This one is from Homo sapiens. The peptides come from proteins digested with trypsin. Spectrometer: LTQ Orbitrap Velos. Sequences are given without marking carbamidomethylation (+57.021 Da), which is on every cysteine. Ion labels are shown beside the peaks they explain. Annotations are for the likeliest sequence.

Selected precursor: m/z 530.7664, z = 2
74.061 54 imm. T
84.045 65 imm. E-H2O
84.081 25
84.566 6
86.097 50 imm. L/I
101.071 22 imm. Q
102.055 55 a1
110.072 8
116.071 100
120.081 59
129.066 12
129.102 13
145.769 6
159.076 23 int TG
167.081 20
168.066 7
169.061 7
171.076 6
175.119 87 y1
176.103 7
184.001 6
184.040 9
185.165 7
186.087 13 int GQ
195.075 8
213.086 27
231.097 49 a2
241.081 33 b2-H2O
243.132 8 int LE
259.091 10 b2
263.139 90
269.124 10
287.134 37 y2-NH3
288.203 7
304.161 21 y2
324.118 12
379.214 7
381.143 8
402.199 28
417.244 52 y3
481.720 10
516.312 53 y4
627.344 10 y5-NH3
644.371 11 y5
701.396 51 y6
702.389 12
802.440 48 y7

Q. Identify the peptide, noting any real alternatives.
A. EETGQVLER (prob. 99%)

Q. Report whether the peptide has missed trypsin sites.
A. There are none.

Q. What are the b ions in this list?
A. b2.